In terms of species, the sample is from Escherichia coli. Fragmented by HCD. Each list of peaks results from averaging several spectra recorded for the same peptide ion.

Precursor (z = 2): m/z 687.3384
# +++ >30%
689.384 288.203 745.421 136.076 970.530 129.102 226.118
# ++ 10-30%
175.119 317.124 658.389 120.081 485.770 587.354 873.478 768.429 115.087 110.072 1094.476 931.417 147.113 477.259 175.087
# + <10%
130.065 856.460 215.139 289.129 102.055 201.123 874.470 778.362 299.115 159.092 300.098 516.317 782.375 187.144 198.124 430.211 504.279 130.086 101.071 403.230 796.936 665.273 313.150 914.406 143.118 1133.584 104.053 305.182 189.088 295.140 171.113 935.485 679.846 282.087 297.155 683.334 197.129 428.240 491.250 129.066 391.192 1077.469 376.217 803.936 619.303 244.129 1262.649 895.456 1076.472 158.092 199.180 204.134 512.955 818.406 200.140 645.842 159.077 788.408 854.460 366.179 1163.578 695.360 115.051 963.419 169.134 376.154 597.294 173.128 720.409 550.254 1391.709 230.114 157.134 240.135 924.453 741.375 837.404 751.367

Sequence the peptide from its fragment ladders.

Neutral mass 1372.662 Da (precursor m/z 687.3384, 2+).

Starting from water plus a proton (19.018), the y series reads from the C-terminus:
y1 175.119: +156.101 = R
y2 288.203: +113.084 = L/I
y3 403.230: +115.027 = D
y4 516.317: +113.087 = L/I
y5 587.354: +71.037 = A
y6 658.389: +71.035 = A
y7 745.421: +87.032 = S
y8 873.478: +128.057 = Q
y9 970.530: +97.052 = P
y10 1133.584: +163.054 = Y
From the final y ion to the full peptide (MH+): 240.09 = perhaps C + H (order unknown)

Result: (240.09 Da)YPQSAALDLR, incomplete where a mass is shown. Read L as L or I.

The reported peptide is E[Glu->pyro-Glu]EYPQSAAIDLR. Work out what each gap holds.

The gap of 240.09 is E[Glu->pyro-Glu]E, calculated 240.075.
The peptide's calculated mass is 1372.662 Da.

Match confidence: 99%
Peak assignments: {"y2": 288.203, "y7": 745.421, "Imm-Y": 136.076, "y9": 970.530, "y1": 175.119, "y6": 658.389, "y9²⁺": 485.770, "y5": 587.354, "y8": 873.478, "y9-NH3²⁺": 477.259, "y8-NH3": 856.460, "Imm-E": 102.055, "y8 isotope": 874.470, "y4": 516.317, "Imm-Q": 101.071, "y3": 403.230, "internal PQS": 313.150, "y10": 1133.584, "internal PQS-H2O": 295.140, "y8-H2O²⁺": 428.240, "y11": 1262.649, "y1-NH3": 158.092, "a3": 376.154, "internal SAA": 230.114}